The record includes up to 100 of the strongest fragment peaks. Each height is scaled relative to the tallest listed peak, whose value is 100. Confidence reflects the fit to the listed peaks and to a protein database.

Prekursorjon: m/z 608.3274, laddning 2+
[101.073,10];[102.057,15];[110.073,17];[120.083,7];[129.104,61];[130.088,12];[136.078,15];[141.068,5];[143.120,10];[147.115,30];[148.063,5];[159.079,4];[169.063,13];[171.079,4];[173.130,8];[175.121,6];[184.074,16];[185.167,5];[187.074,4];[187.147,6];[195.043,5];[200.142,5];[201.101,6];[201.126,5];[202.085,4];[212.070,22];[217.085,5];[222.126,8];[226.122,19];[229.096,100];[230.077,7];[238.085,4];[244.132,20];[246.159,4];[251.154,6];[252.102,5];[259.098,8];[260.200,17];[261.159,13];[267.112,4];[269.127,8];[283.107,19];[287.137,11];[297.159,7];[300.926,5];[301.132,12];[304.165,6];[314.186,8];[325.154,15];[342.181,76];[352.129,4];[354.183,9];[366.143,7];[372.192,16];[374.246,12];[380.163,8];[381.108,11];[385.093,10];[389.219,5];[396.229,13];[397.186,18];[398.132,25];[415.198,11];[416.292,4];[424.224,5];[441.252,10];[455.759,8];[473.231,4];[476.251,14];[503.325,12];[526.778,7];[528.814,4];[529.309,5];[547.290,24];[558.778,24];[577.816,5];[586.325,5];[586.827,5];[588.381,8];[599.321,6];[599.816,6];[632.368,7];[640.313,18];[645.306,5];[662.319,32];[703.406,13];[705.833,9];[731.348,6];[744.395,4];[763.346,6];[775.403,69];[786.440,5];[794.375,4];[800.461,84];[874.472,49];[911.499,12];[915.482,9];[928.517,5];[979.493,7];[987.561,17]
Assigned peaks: 147.115 (y1) | 261.159 (y2) | 389.219 (y3) | 476.251 (y4) | 547.290 (y5) | 662.319 (y6) | 775.403 (y7) | 874.472 (y8) | 987.561 (y9) | 229.096 (b2) | 342.181 (b3) | 441.252 (b4) | 129.104 (y1-H2O) | 130.088 (y1-NH3) | 244.132 (y2-NH3) | 372.192 (y3-NH3) | 212.070 (b2-NH3) | 325.154 (b3-NH3) | 424.224 (b4-NH3) | 201.101 (a2) | 314.186 (a3) | 599.321 (parent-H2O++) | 599.816 (parent-NH3++) | 141.068 (int(AS-H2O)) | 159.079 (int(AS)) | 269.127 (int(ASQ-H2O)) | 287.137 (int(ASQ)) | 101.073 (immonium Q)
Peptide matches: {"NNLVIDASQNK": "confident, 99%"}
Calculated mass: 1214.6255 Da
Precursor mass error: +12.1 ppm
Source protein: HAD-IC family P-type ATPase (KII88_06165, A0AB35FZG1)
Protein positions: 379-389
Observed mass: 1214.640 Da
Order not fixed by the main ion series: none
Probably co-isolated: EGNDMYHEM[+15.9949]AESGVLK, charge 3, m/z 609.27; its peaks: 187.074 (b2) | 260.200 (y2) | 416.292 (y4) | 503.325 (y5) | 632.368 (y6) | 703.406 (y7) | 979.493 (y9)

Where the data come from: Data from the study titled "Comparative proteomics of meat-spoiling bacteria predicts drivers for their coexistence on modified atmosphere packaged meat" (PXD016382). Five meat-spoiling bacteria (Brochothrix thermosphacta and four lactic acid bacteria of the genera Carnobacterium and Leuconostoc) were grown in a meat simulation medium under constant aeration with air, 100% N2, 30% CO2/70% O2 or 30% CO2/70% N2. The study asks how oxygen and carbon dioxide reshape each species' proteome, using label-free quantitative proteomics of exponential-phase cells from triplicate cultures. Conditions of this sample: material: bacterial cells; medium: meat simulation medium; time: exponential growth phase. The digesting enzyme was trypsin. MS/MS on Q Exactive HF-X, fragmentation by HCD.